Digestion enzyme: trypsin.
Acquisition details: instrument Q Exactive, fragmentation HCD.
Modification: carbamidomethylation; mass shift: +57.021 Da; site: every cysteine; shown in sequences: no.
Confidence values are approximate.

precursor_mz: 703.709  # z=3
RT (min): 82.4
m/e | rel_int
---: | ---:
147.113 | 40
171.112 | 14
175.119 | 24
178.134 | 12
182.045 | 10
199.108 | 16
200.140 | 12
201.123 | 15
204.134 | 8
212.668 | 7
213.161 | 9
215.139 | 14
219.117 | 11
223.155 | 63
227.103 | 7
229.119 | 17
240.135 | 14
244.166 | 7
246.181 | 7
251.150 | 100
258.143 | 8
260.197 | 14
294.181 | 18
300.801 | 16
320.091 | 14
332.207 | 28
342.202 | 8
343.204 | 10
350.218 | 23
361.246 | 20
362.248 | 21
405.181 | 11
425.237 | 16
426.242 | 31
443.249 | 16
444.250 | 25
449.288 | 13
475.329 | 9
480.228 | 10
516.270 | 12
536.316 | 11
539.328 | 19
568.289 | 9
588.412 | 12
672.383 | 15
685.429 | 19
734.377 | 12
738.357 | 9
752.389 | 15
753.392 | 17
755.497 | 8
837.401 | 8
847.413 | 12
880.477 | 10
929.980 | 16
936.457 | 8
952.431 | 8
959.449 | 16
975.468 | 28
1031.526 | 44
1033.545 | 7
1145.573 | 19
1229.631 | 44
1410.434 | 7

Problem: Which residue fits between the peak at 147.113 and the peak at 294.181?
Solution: The separation is 147.068, consistent with phenylalanine (F) at residue mass 147.068.

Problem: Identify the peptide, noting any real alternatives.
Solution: HLVVSSEKPTPFDHQLFK
ID confidence: very high

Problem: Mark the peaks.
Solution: 251.15 b2, 223.16 a2, 1031.53 y8, 1229.63 y10, 147.11 y1, 332.21 b3-18, 350.22 b3, 294.18 y2, 199.11 int. PT, 929.98 y16^2+, 672.38 y5, 752.39 b7, 240.14 int. EK-18, 171.11 int. PT-28, 449.29 b4, 516.27 y8^2+, 734.38 b7-18, 536.32 b5, 880.48 b8, 213.16 int. LV, 738.36 int. PFDHQL, 204.13 y3^2+, 258.14 int. EK

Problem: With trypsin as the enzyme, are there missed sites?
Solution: No.

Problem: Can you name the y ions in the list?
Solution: y1, y2, y3, y5, y8, y10 and y16.

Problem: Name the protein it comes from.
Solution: Glycine N-acyltransferase-like protein Keg1 (Keg1, Q9Z2Y0), residues 151 to 168 (shared; other genes: 1).